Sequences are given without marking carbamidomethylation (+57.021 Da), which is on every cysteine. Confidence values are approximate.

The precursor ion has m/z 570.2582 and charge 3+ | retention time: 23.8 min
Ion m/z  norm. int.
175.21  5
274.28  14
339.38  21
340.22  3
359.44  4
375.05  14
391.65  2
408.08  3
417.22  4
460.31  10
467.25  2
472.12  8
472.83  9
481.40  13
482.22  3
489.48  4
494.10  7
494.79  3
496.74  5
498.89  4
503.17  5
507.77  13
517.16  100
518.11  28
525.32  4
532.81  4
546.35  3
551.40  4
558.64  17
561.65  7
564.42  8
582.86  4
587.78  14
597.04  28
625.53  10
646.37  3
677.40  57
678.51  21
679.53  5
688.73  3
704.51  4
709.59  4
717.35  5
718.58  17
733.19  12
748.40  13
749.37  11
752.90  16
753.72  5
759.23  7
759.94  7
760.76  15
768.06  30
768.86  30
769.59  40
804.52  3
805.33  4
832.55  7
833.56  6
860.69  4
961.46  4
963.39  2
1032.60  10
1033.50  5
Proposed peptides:
* TASKEEADEACGWVR [0.99]
Monoisotopic mass: 1707.7522 Da
Cleavages seen: 10 of 14
Precursor neutral mass: 1707.753 Da
Peak labels:
y1 175.21
y2 274.28
y3 460.31
y5 677.40
y5^2+ 339.38
y6 748.40
y6^2+ 375.05
y8^2+ 496.74
y13^2+ 768.86
y14^2+ 804.52
b6 646.37
b7 717.35
b7^2+ 359.44
b8 832.55
b9 961.46
b9^2+ 481.40
b10 1032.60
b12^2+ 625.53
b13^2+ 718.58
b14^2+ 768.06
b10-18^2+ 507.77
b11-18^2+ or y10-18^2+ 587.78
y10^2+ or b11^2+ 597.04
y5 iso1 678.51
b10 iso1 1033.50

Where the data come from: Derived from Eubacterium limosum. Sample conditions: strain: ATCC 8486; genome: CP019962.1; material: cells; treatment: gamma-butyrobetaine as growth substrate; dose: 50 mM; medium: defined anaerobic low salt medium. The protease used was trypsin. The mass spectrometer used for acquisition was Orbitrap Fusion. Expect fragment mass errors of up to 0.5 m/z.